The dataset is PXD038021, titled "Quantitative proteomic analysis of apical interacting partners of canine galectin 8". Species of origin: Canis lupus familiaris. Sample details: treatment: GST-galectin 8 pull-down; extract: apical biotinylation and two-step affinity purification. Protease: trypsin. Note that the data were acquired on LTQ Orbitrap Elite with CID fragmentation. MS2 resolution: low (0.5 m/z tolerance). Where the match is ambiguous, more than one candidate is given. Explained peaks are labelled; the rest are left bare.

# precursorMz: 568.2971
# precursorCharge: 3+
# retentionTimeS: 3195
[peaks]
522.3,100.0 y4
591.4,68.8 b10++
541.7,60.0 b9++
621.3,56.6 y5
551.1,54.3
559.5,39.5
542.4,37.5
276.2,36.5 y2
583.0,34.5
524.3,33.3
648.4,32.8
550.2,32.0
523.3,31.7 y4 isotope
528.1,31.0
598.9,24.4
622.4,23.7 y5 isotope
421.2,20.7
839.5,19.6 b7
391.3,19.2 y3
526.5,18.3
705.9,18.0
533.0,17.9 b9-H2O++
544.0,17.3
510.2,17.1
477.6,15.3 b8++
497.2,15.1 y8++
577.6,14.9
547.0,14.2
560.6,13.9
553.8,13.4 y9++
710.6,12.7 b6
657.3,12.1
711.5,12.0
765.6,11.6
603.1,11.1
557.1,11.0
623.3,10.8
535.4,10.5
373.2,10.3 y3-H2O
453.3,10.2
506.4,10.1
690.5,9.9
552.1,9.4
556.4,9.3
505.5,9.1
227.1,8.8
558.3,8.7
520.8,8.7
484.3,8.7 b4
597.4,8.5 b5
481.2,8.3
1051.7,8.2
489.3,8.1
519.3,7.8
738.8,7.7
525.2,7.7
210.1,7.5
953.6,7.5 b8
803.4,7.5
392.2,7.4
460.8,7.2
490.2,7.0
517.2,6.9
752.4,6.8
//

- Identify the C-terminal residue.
  R, arginine.

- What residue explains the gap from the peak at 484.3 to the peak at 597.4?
  A gap of 113.1 fits leucine or isoleucine (L/I), residue mass 113.1.

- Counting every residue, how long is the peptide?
  14 amino acid residues.

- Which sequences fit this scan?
  IRVDILENEVMDTR, 0.99

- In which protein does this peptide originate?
  Glutathione S-transferase (A0A8C0SMQ6), residues 180 to 193; the same sequence is also encoded elsewhere (other genes: 5).

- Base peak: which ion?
  For m/z 522.3, the assignment is y4: the last 4 residues (MDTR), charge 1+.